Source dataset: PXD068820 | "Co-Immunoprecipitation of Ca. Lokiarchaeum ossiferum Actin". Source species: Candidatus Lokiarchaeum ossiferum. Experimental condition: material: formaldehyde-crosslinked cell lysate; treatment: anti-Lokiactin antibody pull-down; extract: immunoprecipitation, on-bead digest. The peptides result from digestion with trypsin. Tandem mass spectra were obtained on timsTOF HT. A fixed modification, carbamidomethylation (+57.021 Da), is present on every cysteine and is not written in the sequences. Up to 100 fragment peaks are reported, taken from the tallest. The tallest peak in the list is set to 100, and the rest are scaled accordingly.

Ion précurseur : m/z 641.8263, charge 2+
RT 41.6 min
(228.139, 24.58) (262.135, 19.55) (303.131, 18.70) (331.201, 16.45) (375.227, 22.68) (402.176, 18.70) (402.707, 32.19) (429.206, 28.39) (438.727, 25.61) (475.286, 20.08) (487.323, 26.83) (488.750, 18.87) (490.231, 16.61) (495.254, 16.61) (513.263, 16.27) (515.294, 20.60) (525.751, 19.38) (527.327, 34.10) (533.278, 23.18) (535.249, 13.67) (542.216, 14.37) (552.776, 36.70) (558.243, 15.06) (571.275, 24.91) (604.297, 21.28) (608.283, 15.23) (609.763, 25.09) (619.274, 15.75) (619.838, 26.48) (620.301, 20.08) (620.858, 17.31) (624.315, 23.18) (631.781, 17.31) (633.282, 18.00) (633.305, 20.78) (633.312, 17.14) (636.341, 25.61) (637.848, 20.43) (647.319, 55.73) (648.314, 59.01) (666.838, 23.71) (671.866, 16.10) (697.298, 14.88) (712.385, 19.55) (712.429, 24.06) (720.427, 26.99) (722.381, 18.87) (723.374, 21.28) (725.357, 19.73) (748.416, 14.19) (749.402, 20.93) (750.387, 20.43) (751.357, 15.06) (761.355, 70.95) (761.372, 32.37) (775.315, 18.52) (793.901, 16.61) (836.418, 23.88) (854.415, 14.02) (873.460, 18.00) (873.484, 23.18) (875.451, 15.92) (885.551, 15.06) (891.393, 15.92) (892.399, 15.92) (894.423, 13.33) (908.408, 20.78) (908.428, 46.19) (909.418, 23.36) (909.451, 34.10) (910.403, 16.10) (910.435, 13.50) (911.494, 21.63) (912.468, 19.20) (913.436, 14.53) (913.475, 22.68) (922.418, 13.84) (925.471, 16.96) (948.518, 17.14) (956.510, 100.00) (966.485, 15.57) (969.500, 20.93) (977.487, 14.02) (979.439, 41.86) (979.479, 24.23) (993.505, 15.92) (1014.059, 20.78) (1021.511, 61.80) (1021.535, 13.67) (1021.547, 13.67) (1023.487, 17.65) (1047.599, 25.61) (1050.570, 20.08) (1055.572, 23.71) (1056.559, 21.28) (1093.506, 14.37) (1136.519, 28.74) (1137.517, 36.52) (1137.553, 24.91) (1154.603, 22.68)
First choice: FRLDDNFIDK [99%]
PTMs: none; Theoretical neutral mass: 1281.6354 Da; Precursor error: +2.1 ppm; Bond coverage: 7 of 9; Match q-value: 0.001; Order taken from the database: F1-R2, L3-D4
Marked peaks: 262.135 = y2, 375.227 = y3, 490.231 = y8²⁺, 633.312 = p-NH3²⁺, 636.341 = y5, 647.319 = b5, 751.357 = y6, 761.355 = b6, 891.393 = b7-NH3, 892.399 = b7-NH3+i, 908.428 = b7, 979.479 = y8, 1021.511 = b8, 1136.519 = b9, 1137.517 = b9+i